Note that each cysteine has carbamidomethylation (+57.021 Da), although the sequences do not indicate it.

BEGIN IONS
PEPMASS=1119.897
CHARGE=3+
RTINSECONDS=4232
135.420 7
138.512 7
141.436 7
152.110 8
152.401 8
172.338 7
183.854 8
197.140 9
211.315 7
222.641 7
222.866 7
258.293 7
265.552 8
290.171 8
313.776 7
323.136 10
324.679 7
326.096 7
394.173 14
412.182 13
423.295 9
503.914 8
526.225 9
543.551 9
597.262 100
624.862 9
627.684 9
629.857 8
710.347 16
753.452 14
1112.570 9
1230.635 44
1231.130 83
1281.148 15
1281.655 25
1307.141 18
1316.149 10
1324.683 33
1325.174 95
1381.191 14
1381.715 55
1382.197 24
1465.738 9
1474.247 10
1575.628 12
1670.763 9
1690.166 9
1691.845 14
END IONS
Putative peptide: (pyro)-QAASANAISTPWNQVNSNSANDGPLIVSAVLHK (confidence 90%)
Bond coverage: 8 of 32; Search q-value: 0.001; Protein: Pre-mRNA-splicing factor prp12 (prp12, Q9UTT2); Protein positions: 280-312
Peak assignments:
* 597.262 = b7
* 1325.174 = y25^2 iso1
* 1231.130 = y23^2 iso1
* 1230.635 = y23^2
* 1324.683 = y25^2
* 1281.655 = y24^2 iso1
* 710.347 = b8
* 1281.148 = y24^2
* 394.173 = b5-18
* 753.452 = y7
* 1381.191 = y26^2
* 412.182 = b5
* 1316.149 = y25-17^2
* 323.136 = b4-18
* 526.225 = b6
* 423.295 = int(PLIV)
* 624.862 = y12^2

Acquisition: This sample is of Schizosaccharomyces pombe origin. The sample: strain: h- cwf28-TAP::KanMX4; genotype: Cwf28 C-terminally TAP-tagged; material: tandem affinity purification eluate from cells; treatment: bait: Cwf28-TAP; medium: YE + 5S, 32 °C; extract: tandem affinity purification, tryptic digest. The protease used was trypsin. Fragmentation by HCD; spectra measured on LTQ Orbitrap Elite.